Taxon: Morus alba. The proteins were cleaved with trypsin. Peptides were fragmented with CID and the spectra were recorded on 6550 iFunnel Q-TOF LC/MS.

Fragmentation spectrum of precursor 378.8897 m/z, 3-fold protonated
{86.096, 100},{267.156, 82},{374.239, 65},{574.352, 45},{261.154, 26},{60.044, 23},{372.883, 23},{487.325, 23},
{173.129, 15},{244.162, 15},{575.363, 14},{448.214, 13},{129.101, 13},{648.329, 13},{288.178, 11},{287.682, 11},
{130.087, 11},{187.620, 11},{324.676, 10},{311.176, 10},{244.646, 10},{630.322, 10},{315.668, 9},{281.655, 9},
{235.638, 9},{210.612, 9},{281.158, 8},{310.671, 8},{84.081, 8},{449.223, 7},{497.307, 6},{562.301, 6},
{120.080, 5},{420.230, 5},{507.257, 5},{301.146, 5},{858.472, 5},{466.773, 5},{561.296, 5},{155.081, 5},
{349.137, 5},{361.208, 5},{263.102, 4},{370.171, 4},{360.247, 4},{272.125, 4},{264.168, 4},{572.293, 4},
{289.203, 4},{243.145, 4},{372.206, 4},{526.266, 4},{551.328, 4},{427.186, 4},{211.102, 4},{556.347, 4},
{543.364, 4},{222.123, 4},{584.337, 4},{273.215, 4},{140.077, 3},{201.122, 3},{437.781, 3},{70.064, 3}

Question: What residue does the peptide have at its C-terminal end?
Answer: Lysine (K).

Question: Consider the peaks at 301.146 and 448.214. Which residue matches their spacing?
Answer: The separation is 147.068, consistent with phenylalanine (F) at residue mass 147.068.

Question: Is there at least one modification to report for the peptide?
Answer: No, nothing to report.

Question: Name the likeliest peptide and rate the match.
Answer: GKDFLSIINK
Confidence: very high, 99%
Close rivals: nothing close

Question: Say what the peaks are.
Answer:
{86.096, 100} L/I immonium,{267.156, 82} unknown,{374.239, 65} y(3),{574.352, 45} y(5),{261.154, 26} y(2),{60.044, 23} S immonium,{372.883, 23} precursor-H2O+++,{487.325, 23} y(4),
{173.129, 15} int LS-CO,{244.162, 15} y(4)++,{575.363, 14} unknown,{448.214, 13} b(4),{129.101, 13} y(1)-H2O,{648.329, 13} b(6),{288.178, 11} unknown,{287.682, 11} y(5)++,
{130.087, 11} y(1)-NH3,{187.620, 11} y(3)++,{324.676, 10} b(6)++,{311.176, 10} unknown,{244.646, 10} unknown,{630.322, 10} b(6)-H2O,{315.668, 9} b(6)-H2O++,{281.655, 9} unknown,
{235.638, 9} unknown,{210.612, 9} unknown,{281.158, 8} b(5)++,{310.671, 8} unknown,{84.081, 8} K-NH3 immonium,{449.223, 7} unknown,{497.307, 6} unknown,{562.301, 6} unknown,
{120.080, 5} F immonium,{420.230, 5} unknown,{507.257, 5} unknown,{301.146, 5} b(3),{858.472, 5} unknown,{466.773, 5} unknown,{561.296, 5} b(5),{155.081, 5} unknown,
{349.137, 5} unknown,{361.208, 5} unknown,{263.102, 4} int DF,{370.171, 4} unknown,{360.247, 4} unknown,{272.125, 4} unknown,{264.168, 4} unknown,{572.293, 4} unknown,
{289.203, 4} unknown,{243.145, 4} y(2)-H2O,{372.206, 4} b(7)-H2O++,{526.266, 4} unknown,{551.328, 4} unknown,{427.186, 4} unknown,{211.102, 4} unknown,{556.347, 4} y(5)-H2O,
{543.364, 4} unknown,{222.123, 4} unknown,{584.337, 4} unknown,{273.215, 4} unknown,{140.077, 3} unknown,{201.122, 3} int LS,{437.781, 3} unknown,{70.064, 3} unknown

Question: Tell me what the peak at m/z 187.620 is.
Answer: The ion observed at m/z 187.620 is y(3)++. It represents the last 3 residues (INK), charge 2+.

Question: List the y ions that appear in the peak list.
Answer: y2, y3, y4 and y5.